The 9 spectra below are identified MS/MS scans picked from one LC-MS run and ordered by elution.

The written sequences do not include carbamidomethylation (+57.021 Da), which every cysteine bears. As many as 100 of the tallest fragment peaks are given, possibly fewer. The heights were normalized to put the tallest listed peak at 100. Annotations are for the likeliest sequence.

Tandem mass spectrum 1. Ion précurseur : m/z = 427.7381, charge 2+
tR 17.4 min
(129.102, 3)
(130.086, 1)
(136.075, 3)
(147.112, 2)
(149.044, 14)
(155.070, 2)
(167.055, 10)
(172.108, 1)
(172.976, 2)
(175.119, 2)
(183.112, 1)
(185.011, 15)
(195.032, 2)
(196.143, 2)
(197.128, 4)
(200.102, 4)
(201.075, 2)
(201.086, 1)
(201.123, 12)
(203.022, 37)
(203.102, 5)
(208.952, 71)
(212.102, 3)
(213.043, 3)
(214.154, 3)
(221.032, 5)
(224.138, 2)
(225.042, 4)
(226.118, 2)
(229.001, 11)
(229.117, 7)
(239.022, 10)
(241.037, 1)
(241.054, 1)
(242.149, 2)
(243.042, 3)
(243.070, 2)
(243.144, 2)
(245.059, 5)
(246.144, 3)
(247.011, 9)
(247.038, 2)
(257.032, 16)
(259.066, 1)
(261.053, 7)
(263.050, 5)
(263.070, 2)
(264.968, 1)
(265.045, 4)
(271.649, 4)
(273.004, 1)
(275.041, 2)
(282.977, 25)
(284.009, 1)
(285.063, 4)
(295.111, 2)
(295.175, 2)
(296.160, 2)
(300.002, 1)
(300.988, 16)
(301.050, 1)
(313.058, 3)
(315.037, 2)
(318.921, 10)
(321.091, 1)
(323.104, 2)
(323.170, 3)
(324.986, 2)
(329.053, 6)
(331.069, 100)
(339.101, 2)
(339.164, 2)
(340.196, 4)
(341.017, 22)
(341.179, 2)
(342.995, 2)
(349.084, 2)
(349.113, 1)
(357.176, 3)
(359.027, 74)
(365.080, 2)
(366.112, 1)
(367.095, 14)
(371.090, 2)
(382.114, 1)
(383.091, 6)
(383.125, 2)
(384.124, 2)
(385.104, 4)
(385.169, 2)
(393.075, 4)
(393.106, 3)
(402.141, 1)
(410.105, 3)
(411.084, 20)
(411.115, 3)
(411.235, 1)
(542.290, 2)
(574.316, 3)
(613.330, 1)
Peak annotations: 203.102 -> y2 +PS, 542.290 -> y5 +PNK, 271.649 -> y5(2+), 613.330 -> y6 +A, 242.149 -> b2 +QL, 224.138 -> b2-H2O, 295.175 -> b3-H2O, 296.160 -> b3-NH3, 214.154 -> a2
Sequence: QLAPNKPS (90%)
Molecular formula: C37H63N11O12 | Species: Homo sapiens

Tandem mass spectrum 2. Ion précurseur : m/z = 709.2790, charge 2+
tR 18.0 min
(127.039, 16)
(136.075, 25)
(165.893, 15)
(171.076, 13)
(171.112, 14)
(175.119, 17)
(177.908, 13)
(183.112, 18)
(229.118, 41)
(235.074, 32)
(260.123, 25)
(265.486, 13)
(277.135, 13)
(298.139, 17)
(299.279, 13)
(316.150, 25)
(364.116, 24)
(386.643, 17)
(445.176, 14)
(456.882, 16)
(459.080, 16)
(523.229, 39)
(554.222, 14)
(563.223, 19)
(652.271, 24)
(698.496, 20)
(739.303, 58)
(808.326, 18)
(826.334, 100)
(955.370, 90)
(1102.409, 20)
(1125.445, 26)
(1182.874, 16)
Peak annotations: 175.119 -> y1 +R, 523.229 -> y4 +TSC, 652.271 -> y5 +E, 739.303 -> y6 +S, 826.334 -> y7 +S, 955.370 -> y8 +E, 1102.409 -> y9 +M(ox), 229.118 -> b2 +LD, 316.150 -> b3 +S, 808.326 -> y7-H2O, 1125.445 -> y10-CH4SO, 298.139 -> b3-H2O, 445.176 -> b4-H2O, 235.074 -> int. SM(ox), 364.116 -> int. SM(ox)E
Sequence: LDSM(ox)ESSETSCR (99%)
Molecular formula: C52H88N16O26S2 | Species: Homo sapiens

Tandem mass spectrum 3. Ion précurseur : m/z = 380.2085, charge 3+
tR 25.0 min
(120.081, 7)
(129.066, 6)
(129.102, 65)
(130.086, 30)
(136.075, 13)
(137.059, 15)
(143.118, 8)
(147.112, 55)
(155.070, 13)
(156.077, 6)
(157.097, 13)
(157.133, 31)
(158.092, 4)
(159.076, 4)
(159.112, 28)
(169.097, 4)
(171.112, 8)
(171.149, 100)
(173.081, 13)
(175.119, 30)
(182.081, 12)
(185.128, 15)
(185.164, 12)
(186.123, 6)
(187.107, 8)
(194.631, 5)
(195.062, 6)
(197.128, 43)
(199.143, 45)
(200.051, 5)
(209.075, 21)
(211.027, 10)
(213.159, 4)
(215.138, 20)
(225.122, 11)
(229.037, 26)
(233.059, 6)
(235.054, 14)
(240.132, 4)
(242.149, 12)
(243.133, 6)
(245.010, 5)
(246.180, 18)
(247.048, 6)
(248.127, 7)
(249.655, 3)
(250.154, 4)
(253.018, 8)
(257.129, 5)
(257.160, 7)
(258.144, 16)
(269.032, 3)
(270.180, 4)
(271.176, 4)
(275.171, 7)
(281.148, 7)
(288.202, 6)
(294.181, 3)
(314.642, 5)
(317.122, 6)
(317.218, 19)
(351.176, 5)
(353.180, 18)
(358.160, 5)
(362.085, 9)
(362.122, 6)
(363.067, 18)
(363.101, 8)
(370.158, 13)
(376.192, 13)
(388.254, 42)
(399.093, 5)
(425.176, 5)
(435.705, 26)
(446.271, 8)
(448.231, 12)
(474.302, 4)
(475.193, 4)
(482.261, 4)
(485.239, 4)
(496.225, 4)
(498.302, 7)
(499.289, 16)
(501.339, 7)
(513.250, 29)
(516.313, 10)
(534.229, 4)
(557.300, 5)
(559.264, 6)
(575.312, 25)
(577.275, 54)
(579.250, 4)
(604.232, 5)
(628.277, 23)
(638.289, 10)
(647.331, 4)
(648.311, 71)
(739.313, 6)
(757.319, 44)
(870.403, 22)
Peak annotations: 147.112 -> y1 +K, 246.180 -> y2 +V, 317.218 -> y3 +A, 159.112 -> y3(2+), 388.254 -> y4 +A, 194.631 -> y4(2+), 501.339 -> y5 +L, 351.176 -> b3 +NVH, 638.289 -> b6 +TGE, 376.192 -> b7(2+) +L, 129.102 -> y1-H2O, 130.086 -> y1-NH3, 186.123 -> a2
Sequence: NVHTGELAAVK (90%)
Molecular formula: C49H83N15O16 | Species: Homo sapiens
Another precursor seems to contribute: LGVIEDHSNR (3+, m/z 380.53): 171.112 -> b2, 175.119 -> y1, 270.180 -> b3, 513.250 -> y4, 628.277 -> y5, 757.319 -> y6, 870.403 -> y7

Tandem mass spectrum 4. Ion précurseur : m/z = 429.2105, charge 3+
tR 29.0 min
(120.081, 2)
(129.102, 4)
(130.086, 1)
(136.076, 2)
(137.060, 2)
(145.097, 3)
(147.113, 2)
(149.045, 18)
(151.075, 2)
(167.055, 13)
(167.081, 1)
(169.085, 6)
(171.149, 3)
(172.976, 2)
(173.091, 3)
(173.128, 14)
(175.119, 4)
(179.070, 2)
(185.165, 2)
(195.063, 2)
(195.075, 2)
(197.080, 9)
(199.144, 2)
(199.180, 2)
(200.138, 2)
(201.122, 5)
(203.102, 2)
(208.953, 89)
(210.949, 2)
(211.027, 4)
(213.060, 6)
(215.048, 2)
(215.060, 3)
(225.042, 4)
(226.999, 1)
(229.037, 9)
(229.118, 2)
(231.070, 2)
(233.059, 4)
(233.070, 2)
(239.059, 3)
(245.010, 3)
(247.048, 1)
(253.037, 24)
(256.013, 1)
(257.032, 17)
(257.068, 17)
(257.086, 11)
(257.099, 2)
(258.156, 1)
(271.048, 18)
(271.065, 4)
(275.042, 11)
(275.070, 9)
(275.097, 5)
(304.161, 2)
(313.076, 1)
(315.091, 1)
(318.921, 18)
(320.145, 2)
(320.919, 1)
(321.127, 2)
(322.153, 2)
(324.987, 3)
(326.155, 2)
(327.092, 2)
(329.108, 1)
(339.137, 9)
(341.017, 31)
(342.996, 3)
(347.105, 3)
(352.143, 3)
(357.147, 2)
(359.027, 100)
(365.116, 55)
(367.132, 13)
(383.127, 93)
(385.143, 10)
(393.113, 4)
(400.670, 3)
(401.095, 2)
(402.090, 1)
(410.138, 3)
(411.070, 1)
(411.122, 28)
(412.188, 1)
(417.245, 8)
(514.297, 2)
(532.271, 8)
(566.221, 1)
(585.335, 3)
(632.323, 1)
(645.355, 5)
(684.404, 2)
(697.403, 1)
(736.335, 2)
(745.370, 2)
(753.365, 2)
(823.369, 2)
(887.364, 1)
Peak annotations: 175.119 -> y1 +R, 322.153 -> y2 +M(ox), 566.221 -> y4 +ED, 352.143 -> y5(2+) +H, 400.670 -> y6(2+) +P, 887.364 -> y7 +S, 201.122 -> b2 +SL, 258.156 -> y2-CH4SO, 320.145 -> y5-CH4SO(2+), 736.335 -> y6-CH4SO, 823.369 -> y7-CH4SO, 173.128 -> a2
Sequence: SLVVSPHEDM(ox)R (90%)
Molecular formula: C53H88N16O19S | Species: Homo sapiens
Another precursor seems to contribute: TAVAPIER (2+, m/z 428.75): 173.091 -> b2, 304.161 -> y2, 417.245 -> y3, 514.297 -> y4, 585.335 -> y5, 684.404 -> y6

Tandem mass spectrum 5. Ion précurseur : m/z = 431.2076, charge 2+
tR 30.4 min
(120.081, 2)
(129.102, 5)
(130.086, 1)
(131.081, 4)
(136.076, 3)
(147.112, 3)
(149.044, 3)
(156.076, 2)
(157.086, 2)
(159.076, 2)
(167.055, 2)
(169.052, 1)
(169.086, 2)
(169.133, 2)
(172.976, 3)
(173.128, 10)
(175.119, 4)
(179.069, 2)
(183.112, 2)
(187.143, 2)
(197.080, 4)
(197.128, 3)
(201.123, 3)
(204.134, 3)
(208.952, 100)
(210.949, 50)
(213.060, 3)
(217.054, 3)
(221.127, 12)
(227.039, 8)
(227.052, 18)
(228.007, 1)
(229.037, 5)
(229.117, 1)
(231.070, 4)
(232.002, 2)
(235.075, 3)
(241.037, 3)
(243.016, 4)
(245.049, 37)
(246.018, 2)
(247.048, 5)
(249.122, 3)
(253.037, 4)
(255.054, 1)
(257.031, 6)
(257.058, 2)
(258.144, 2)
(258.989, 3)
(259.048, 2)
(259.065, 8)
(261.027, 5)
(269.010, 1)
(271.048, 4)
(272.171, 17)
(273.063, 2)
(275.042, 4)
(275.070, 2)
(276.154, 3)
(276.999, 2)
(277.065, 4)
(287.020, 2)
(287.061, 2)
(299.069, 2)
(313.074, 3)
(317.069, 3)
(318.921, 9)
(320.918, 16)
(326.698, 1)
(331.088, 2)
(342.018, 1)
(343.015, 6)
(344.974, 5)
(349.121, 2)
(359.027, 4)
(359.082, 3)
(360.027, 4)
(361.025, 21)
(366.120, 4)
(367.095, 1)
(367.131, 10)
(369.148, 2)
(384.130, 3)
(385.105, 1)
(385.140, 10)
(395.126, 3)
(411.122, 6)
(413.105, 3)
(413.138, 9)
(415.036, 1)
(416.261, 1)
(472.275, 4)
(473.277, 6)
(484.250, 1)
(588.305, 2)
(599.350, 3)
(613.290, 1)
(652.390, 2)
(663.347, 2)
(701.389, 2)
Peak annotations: 175.119 -> y1 +R, 272.171 -> y2 +P, 484.250 -> y4 +PD, 613.290 -> y5 +E, 249.122 -> b2 +TF, 221.127 -> a2, 120.081 -> imm F
Sequence: TFEPDPR (85%)
Molecular formula: C38H56N10O13 | Species: Homo sapiens

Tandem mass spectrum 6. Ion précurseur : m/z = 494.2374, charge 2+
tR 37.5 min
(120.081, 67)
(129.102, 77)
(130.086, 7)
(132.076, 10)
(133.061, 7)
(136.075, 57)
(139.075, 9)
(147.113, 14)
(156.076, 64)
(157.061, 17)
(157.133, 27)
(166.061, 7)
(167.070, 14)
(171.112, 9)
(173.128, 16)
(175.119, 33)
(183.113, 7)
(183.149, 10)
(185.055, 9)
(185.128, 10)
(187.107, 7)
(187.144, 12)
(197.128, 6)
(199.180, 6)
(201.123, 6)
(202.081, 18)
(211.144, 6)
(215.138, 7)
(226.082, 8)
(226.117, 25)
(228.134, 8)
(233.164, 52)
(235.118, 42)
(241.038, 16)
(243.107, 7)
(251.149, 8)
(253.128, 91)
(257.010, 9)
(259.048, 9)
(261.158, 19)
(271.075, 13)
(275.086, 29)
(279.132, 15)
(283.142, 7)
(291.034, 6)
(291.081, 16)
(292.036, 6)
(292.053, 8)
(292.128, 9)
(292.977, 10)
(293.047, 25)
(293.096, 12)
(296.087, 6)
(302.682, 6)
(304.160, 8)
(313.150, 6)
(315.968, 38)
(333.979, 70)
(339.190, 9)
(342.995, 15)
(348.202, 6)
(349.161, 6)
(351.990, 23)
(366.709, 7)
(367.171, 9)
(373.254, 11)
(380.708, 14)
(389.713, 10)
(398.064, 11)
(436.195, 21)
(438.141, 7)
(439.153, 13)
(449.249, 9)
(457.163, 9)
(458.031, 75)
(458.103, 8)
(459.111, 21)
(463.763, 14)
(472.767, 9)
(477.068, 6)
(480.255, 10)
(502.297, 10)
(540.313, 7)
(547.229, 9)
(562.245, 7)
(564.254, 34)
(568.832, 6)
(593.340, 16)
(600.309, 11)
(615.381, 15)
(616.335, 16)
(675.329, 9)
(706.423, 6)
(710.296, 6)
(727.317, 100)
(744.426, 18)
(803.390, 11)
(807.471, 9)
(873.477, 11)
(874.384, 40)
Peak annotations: 175.119 -> y1 +R, 436.195 -> y3 +TC, 564.254 -> y4 +Q, 727.317 -> y5 +Y, 874.384 -> y6 +F, 261.158 -> b2 +IF, 547.229 -> y4-NH3, 710.296 -> y5-NH3, 233.164 -> a2, 120.081 -> imm F, 136.075 -> imm Y
Sequence: IFYQTCR (98%)
Molecular formula: C44H66N12O12S | Species: Homo sapiens

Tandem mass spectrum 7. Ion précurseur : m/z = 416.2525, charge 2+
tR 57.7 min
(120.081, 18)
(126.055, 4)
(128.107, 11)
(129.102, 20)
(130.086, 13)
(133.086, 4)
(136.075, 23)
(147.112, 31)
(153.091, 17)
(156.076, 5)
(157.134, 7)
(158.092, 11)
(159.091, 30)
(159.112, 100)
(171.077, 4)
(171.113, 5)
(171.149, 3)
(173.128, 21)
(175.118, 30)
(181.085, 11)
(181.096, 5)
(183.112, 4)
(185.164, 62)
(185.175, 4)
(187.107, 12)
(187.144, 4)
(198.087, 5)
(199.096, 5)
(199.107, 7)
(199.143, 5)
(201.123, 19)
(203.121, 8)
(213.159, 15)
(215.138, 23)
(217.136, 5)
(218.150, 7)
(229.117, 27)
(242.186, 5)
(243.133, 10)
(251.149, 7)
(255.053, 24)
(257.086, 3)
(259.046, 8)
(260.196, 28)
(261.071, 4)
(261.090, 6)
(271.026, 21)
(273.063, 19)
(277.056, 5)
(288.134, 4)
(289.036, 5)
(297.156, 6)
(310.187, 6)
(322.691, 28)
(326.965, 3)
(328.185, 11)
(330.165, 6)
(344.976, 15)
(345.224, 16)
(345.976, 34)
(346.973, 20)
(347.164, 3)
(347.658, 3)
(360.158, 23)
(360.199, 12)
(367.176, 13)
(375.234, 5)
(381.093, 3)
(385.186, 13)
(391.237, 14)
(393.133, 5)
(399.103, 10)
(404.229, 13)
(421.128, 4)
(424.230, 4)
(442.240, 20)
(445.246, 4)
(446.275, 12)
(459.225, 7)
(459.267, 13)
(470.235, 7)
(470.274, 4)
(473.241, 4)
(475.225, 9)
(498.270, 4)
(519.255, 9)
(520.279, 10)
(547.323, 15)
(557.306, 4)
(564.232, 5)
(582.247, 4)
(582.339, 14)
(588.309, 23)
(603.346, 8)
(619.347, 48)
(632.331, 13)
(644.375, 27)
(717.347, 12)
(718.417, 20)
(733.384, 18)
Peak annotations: 147.112 -> y1 +K, 260.196 -> y2 +I, 391.237 -> y3 +M, 520.279 -> y4 +E, 619.347 -> y5 +V, 718.417 -> y6 +V, 213.159 -> b2 +IV, 129.102 -> y1-H2O, 130.086 -> y1-NH3, 242.186 -> y2-H2O, 185.164 -> a2
Sequence: IVVEMIK (99%)
Molecular formula: C38H70N8O10S | Species: Homo sapiens

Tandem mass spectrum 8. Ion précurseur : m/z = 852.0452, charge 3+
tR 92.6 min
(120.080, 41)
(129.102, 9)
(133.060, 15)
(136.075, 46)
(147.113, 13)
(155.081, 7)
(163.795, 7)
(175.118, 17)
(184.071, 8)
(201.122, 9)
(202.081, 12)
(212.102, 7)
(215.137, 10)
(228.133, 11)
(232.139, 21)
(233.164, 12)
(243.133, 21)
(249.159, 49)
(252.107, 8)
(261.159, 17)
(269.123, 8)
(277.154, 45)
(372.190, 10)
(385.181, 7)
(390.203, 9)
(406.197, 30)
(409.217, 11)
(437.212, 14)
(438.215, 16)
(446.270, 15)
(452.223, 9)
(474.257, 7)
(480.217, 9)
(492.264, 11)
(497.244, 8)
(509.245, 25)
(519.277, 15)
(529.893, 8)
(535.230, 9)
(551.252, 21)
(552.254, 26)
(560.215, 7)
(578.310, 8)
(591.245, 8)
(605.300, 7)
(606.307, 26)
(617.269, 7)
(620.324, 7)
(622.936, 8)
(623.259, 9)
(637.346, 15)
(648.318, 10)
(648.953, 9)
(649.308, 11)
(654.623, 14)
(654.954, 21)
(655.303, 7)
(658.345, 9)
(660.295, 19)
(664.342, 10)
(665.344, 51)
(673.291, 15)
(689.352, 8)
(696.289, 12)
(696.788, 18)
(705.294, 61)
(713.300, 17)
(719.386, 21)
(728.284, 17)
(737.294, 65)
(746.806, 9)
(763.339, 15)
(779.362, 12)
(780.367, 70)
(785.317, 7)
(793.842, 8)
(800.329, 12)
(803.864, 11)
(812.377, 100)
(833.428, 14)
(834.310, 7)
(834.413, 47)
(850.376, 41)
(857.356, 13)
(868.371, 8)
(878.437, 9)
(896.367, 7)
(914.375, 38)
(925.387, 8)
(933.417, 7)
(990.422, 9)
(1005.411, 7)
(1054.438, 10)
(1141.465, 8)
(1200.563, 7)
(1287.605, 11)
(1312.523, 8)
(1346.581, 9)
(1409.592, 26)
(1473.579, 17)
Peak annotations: 175.118 -> y1 +R, 232.139 -> y2 +G, 452.223 -> y4 +GY, 509.245 -> y5 +G, 713.300 -> y7 +GM(ox), 800.329 -> y8 +S, 857.356 -> y9 +G, 914.375 -> y10 +G, 1473.579 -> y17, 737.294 -> y17(2+), 277.154 -> b2 +YI, 406.197 -> b3 +E, 519.277 -> b4 +L, 850.376 -> y10-CH4SO, 896.367 -> y10-H2O, 1054.438 -> y12-CH4SO, 1141.465 -> y13-CH4SO, 1312.523 -> y16-CH4SO, 705.294 -> y17-CH4SO(2+), 728.284 -> y17-H2O(2+), 249.159 -> a2, 184.071 -> int. GGS-H2O, 202.081 -> int. GGS, 212.102 -> int. PGG, 269.123 -> int. PGGG, 372.190 -> int. ELF-H2O, 390.203 -> int. ELF, 120.080 -> imm F, 136.075 -> imm Y
Sequence: YIELFLNSTPGGGSGM(ox)GGSGM(ox)GGYGR (90%)
Molecular formula: C108H164N30O38S2 | Species: Homo sapiens

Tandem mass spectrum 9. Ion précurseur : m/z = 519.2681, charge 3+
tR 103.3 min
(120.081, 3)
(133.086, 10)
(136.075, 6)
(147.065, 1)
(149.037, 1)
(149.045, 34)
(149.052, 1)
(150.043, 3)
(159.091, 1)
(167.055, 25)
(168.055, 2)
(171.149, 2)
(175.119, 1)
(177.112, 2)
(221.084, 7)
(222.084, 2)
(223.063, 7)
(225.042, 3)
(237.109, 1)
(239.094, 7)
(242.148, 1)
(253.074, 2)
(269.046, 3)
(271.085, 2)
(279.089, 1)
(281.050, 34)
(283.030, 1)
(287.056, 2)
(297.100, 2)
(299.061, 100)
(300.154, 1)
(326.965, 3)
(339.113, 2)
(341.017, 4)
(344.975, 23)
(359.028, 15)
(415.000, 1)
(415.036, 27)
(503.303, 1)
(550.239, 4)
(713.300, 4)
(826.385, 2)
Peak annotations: 175.119 -> y1 +R, 550.239 -> y4 +NCT, 713.300 -> y5 +Y, 826.385 -> y6 +L, 120.081 -> imm F, 136.075 -> imm Y
Sequence: VFGELAILYNCTR (90%)
Molecular formula: C70H110N18O20S | Species: Homo sapiens

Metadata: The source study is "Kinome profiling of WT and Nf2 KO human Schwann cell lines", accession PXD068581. Organism: Homo sapiens. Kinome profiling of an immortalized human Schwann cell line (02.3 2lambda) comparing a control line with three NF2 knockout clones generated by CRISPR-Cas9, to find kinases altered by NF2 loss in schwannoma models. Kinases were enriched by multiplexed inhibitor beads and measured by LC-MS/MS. Proteins were proteolysed with trypsin. The peptide ions were fragmented by HCD; the mass spectrometer was Q Exactive HF.